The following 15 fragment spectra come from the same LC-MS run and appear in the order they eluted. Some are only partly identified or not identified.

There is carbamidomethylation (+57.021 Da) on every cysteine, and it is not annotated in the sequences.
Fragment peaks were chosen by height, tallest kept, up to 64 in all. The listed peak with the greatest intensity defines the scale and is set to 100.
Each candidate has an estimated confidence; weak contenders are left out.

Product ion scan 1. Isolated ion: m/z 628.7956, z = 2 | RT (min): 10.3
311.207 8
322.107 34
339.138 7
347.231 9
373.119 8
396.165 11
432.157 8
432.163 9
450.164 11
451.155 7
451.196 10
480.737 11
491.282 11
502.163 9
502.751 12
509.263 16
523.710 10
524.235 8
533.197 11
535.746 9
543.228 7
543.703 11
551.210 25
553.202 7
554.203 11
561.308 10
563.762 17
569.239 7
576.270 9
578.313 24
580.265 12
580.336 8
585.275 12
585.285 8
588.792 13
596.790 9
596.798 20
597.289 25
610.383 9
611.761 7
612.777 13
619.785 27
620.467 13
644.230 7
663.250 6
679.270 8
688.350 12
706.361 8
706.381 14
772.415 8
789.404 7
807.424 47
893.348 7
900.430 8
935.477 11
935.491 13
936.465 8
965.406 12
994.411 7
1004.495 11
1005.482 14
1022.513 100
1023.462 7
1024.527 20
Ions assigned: y3 347.231, y5 491.282, y6 578.313, y7 706.381, y8 807.424, y9 935.477, y10 1022.513, y11++ 585.275, b3 322.107, b4 450.164, b5 551.210, b6 679.270, y7-H2O 688.350, y8-H2O 789.404, y10-H2O 1004.495, y10-NH3 1005.482, y10-H2O++ 502.751, y11-H2O++ 576.270, b4-H2O 432.157, b5-H2O 533.197, precursor-CH4SO++ 596.790, precursor-H2O++ 619.785
Hits: {"SM(+15.99)SQTQSGSTVK": "almost certain"}
Chemical formula: C48H85N15O22S | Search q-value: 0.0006 | Protein's organism: Achromobacter lyticus | Residues the ladder does not order: G8-S9, T10-K12

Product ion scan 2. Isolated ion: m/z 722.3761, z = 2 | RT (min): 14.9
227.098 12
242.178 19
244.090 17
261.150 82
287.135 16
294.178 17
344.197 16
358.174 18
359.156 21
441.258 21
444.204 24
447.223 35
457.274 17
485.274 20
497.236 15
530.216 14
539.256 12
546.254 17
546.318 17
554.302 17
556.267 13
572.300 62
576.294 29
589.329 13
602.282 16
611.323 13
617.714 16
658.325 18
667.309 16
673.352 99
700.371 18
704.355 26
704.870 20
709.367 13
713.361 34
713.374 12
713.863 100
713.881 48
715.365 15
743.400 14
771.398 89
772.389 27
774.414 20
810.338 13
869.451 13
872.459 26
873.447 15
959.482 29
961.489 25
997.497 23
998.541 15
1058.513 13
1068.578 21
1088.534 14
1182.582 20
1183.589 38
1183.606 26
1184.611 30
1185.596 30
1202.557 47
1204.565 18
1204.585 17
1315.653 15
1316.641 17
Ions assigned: no assignments
Hits: no reliable match

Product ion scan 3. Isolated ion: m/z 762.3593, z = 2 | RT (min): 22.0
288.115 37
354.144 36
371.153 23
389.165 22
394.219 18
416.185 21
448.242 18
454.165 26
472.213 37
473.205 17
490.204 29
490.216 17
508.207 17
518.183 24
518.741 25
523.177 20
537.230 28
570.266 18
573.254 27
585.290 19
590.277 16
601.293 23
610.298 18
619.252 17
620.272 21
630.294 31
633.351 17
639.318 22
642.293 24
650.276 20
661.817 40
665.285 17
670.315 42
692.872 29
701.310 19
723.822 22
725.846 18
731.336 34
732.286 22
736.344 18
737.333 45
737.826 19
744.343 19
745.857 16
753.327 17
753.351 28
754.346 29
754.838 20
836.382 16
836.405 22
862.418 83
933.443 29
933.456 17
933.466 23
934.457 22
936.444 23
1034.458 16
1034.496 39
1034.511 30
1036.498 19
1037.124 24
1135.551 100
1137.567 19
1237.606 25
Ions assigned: y4 448.242, y8 862.418, y9 933.456, y10 1034.496, y11 1135.551, b4 389.165, b5 490.216, b4-H2O 371.153, b6-H2O 573.254, precursor-H2O++ 753.351
Hits: {"GETTTTAVDAETAEK": "about even"}

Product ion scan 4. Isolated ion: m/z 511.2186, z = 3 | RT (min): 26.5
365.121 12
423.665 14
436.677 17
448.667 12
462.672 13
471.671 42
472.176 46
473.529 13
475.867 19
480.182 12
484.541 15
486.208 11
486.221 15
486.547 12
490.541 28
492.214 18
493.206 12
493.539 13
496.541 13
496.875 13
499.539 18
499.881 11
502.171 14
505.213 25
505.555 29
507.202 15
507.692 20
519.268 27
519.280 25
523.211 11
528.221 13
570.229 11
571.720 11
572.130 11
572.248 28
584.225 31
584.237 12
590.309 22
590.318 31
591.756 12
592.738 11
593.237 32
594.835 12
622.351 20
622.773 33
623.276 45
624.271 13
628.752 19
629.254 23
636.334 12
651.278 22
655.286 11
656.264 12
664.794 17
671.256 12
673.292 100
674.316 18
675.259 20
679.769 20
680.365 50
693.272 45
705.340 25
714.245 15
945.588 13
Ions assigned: y5 519.280, y6 590.318, y7 705.340, y11++ 572.248, y12++ 622.773, y13++ 673.292, y14+++ 492.214, precursor-H2O+++ 505.213, y12++ iso1 623.276
Hits: {"GETTTEAVDAATAEK + a calcium ion in place of two protons (+37.947 Da) (site open)": "about even"}

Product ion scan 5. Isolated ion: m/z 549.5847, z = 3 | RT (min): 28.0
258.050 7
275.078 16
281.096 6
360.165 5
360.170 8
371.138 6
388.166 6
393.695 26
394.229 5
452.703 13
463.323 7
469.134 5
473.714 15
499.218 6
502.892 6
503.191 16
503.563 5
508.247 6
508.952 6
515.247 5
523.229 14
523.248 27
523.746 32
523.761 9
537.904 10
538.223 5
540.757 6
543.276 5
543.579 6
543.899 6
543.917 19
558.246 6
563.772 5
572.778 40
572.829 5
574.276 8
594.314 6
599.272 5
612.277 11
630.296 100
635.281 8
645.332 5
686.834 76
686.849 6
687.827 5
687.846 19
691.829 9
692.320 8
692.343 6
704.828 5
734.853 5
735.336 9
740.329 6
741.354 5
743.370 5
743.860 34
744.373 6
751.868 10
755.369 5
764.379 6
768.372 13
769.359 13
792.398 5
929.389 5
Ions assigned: y7++ 393.695, y8++ 473.714, y9++ 523.248, y10++ 572.778, y11++ 630.296, y12++ 686.834, y13++ 743.860, b2 275.078, b3 388.166, b4 503.191, y7-H2O 768.372, y7-NH3 769.359, y8-NH3 929.389, y10-H2O++ 563.772, y13-H2O++ 734.853, y13-NH3++ 735.336, b2-NH3 258.050, b3-NH3 371.138, a3 360.170, precursor-H2O+++ 543.579, precursor-NH3+++ 543.917, int PEGDGR 612.277, y9++ iso1 523.746
Hits: {"CNIDVVCPEGDGRR": "almost certain"}
Chemical formula: C64H107N23O24S2 | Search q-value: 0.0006 | Protein's organism: Achromobacter lyticus | Residues the ladder does not order: P8-R14

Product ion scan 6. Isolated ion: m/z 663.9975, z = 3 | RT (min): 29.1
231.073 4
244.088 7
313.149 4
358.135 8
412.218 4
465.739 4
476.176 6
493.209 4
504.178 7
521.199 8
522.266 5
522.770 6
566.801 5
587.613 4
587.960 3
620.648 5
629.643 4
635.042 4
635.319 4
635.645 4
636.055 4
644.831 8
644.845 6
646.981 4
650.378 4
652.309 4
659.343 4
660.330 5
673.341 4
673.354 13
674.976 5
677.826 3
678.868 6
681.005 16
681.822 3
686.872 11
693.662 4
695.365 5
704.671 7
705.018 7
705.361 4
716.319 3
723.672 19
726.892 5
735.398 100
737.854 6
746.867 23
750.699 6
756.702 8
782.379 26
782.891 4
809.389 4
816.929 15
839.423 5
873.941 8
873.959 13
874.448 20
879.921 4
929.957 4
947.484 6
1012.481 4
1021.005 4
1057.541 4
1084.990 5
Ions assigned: y6 673.354, y8 947.484, y13++ 686.872, y14++ 735.398, y15++ 816.929, y16++ 873.941, b2 244.088, b3 358.135, b4 521.199, y9-NH3++ 522.266, y14-NH3++ 726.892, b4-NH3 504.178, y9-NH3++ iso1 522.770
Hits: {"DQNYPGAIAIHHP(+15.99)NVAEK": "less likely"}

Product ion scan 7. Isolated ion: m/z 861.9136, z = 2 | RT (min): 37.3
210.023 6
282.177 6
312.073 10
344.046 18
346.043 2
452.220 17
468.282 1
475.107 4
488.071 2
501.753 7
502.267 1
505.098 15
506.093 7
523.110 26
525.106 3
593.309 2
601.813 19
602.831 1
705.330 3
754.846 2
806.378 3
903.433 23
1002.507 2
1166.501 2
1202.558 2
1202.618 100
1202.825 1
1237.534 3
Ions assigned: y11 1166.501, y12 1237.534, y15++ 754.846, b5-H2O 468.282
Hits: {"TLASIADN(-17.03)GDVTYNGTK": "less likely", "TLASIADNGDVTYN(-17.03)GTK": "less likely"}
The doubt is over which residue is modified.

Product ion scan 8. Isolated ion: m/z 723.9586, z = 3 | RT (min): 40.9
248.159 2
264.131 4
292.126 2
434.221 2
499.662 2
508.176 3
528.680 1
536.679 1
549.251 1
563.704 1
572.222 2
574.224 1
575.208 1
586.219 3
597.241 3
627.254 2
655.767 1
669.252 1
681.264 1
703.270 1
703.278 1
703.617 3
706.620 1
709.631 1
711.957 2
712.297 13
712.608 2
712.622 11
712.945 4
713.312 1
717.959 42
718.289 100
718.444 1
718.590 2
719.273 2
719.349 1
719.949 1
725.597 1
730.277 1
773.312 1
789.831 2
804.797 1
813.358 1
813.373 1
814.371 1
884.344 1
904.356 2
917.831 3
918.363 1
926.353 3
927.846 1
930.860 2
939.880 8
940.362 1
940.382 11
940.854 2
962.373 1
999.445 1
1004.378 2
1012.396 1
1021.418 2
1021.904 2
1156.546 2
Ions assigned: y2 248.159, y4 434.221, y5 549.251, y7 813.358, y8 999.445, y14++ 789.831, y16++ 904.356, y17++ 939.880, y18++ 1021.418, b2 292.126, y17-H2O++ 930.860, y18-H2O++ 1012.396, b5-H2O 574.224, b5-NH3 575.208, a2 264.131, precursor-H2O+++ 717.959, precursor-NH3+++ 718.289, y17++ iso1 940.382
Hits: {"QYANDNGVDGVWTYDDATK and a calcium ion in place of two protons (+37.947 Da), position not fixed by the fragments": "more likely than not"}

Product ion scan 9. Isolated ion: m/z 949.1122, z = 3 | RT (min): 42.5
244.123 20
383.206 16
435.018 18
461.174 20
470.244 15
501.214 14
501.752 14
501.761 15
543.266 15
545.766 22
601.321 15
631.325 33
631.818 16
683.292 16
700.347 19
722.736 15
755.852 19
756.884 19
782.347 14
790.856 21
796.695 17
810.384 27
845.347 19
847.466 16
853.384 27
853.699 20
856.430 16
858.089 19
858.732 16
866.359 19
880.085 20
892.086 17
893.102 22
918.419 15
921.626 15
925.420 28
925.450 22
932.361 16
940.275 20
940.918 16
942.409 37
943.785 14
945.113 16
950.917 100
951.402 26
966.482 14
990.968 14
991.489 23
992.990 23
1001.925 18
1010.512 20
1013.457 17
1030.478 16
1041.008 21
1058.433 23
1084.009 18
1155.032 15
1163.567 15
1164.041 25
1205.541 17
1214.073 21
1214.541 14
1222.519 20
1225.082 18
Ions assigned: y7 847.466, y8 1010.512, y10++ 631.325, y14++ 856.430, y19++ 1163.567, y20++ 1214.073, b8 866.359, b16++ 918.419, y5-NH3 601.321, y19-NH3++ 1155.032, y20-NH3++ 1205.541
Hits: {"GDVFTCSVMHEALHNHYTQK(+27.99)SISR": "less likely", "GDVFTCSVMHEALHNHYT(+27.99)QKSISR": "less likely", "GDVFTCSVMHEALHNHYTQKS(+27.99)ISR": "less likely", "GDVFTCSVMHEALHNHYTQKSIS(+27.99)R": "less likely"}
The doubt is over which residue is modified.

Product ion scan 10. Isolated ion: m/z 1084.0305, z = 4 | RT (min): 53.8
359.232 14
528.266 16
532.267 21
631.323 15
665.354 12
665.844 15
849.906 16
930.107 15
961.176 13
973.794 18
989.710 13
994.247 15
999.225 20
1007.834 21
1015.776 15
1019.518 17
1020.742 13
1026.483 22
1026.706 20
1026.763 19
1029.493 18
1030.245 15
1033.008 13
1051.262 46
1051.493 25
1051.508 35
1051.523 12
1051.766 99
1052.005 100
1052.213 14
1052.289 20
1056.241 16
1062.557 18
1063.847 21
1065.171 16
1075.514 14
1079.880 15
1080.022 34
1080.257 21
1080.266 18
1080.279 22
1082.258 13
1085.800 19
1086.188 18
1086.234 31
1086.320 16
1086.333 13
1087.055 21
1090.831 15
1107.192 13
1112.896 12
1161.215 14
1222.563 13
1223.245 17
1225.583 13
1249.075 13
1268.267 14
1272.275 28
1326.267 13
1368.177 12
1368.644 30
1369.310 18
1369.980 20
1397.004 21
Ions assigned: y4 532.267, y5 631.323, y19++ 1087.055, y29+++ 1107.192, b12++ 665.844
Hits: {"VFSKGDIEHGFINEDIDNENKIAILMNETEGDIVGYHR as its M+1 isotope": "about even", "VFSKGDIEHGFIN(+0.98)EDIDNENKIAILMNETEGDIVGYHR": "less likely"}
The extra dalton could be deamidation or an isotope peak.

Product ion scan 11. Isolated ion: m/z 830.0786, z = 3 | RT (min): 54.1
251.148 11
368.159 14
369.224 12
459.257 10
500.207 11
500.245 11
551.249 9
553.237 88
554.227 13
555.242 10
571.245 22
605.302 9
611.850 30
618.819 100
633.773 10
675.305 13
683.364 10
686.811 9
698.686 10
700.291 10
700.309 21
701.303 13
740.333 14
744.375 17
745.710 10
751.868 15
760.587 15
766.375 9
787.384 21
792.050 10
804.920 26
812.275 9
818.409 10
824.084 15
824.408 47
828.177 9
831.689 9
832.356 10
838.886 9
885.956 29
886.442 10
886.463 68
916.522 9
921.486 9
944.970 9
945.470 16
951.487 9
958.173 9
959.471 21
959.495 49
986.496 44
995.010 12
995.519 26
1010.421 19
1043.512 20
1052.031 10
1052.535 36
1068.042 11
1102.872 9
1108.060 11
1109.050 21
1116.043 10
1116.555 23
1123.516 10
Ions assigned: y8 986.496, y11++ 683.364, y14++ 885.956, y15++ 959.495, y16++ 995.010, y17++ 1052.031, y18++ 1116.043, y18+++ 744.375, b4 500.207, b5 571.245, b8 1010.421, b9 1123.516, b12++ 751.868, y17-NH3++ 1043.512, b3-H2O 368.159, b5-H2O 553.237, b5-NH3 554.227, b6-H2O 700.309, b11-NH3++ 686.811, precursor-H2O+++ 824.084, precursor-NH3+++ 824.408, y16++ iso1 995.519
Hits: {"EQQNAFYEILH(+15.99)LPNLTEEQR": "less likely"}

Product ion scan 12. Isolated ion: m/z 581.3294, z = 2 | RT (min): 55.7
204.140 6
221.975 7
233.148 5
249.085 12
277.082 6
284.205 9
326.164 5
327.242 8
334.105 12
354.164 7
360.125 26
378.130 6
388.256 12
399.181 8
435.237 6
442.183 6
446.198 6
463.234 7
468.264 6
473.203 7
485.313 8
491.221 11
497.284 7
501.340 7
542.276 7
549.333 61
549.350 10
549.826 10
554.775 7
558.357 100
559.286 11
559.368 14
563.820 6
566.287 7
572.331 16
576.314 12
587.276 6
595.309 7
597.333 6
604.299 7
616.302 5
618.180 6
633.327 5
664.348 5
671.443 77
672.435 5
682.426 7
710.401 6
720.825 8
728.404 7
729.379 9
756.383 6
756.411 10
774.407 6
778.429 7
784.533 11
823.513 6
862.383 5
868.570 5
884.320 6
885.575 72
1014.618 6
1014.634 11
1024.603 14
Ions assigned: no assignments
Hits: unknown

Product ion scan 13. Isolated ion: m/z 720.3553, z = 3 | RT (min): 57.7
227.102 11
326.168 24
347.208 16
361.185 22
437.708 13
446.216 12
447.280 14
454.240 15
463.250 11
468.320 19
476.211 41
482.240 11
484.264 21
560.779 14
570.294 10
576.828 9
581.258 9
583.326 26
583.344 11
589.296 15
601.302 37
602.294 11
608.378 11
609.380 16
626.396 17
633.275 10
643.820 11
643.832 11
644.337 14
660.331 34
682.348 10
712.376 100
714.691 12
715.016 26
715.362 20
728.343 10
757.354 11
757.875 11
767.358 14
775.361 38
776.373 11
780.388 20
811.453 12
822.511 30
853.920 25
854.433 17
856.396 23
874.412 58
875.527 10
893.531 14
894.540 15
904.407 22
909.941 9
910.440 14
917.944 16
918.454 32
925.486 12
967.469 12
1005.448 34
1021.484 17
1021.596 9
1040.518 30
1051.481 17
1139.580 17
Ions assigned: y3 361.185, y4 476.211, y5 589.296, y6 660.331, y7 775.361, y8 904.407, y9 1005.448, y11++ 633.275, b4 468.320, b6 626.396, b8 822.511, b9 893.531, y7-H2O 757.354, b6-H2O 608.378, b9-H2O 875.527, b6-H2O iso1 609.380, b9 iso1 894.540
Hits: {"ILLQGTPVAQ(+0.98)MTEDAIDGER as its M+1 isotope": "highly likely"}
Chemical formula: C91H152N24O34S | Protein's organism: Bos taurus | Residues the ladder does not order: I1-Q4, G5-T6, P7-V8, Q10-M11, G18-R20

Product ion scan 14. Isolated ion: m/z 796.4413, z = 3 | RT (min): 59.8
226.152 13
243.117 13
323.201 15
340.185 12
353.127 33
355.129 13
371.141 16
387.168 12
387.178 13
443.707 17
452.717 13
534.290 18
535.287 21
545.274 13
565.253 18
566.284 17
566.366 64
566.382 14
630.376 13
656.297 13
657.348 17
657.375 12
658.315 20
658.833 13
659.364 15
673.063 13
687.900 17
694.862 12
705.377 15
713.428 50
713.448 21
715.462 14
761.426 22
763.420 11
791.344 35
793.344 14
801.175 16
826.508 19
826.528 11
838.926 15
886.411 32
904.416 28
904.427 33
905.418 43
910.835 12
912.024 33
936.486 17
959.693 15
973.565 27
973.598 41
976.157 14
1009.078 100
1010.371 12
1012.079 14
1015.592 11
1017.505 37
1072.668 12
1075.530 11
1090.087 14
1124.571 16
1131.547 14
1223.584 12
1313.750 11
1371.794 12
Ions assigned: no assignments
Hits: no confident match

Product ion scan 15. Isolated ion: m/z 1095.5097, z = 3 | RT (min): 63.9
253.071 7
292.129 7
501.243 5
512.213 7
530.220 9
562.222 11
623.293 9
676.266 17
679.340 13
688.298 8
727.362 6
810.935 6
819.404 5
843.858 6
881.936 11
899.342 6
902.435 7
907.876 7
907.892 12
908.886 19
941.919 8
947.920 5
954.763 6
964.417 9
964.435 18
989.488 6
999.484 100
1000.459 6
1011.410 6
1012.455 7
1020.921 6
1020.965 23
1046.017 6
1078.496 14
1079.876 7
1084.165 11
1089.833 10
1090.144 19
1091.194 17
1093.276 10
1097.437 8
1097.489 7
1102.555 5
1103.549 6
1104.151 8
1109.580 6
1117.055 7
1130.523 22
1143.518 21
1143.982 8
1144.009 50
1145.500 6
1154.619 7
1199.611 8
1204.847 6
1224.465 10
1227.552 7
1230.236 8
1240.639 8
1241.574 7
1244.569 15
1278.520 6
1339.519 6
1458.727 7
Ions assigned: y7 902.435, y8 999.484, y9 1130.523, y10 1244.569, y11++ 679.340, y14++ 881.936, b5 562.222, b6 676.266, b12++ 688.298, b15++ 907.892, b16++ 964.435, b17++ 1020.965, b19++ 1143.518, y10-NH3 1227.552, y12-NH3++ 727.362, b17-NH3++ 1012.455, precursor-NH3+++ 1089.833
Hits: {"ADNNFNKEQQN(+0.98)AFYEILNMPNLNEEQR": "less likely", "ADNNFNKEQQ(+0.98)NAFYEILNMPNLNEEQR": "less likely", "ADNNFNKEQ(+0.98)QNAFYEILNMPNLNEEQR": "less likely", "ADNNFN(+0.98)KEQQNAFYEILNMPNLNEEQR": "less likely"}
The doubt is over which residue is modified.
Protein's organism: Staphylococcus aureus

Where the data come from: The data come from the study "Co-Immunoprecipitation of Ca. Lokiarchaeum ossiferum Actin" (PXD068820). The sample was prepared from Candidatus Lokiarchaeum ossiferum. Sample details: material: formaldehyde-crosslinked cell lysate; treatment: anti-Lokiactin antibody pull-down; extract: immunoprecipitation, on-bead digest. The digest was prepared with trypsin. Measurements were performed with timsTOF HT as the instrument.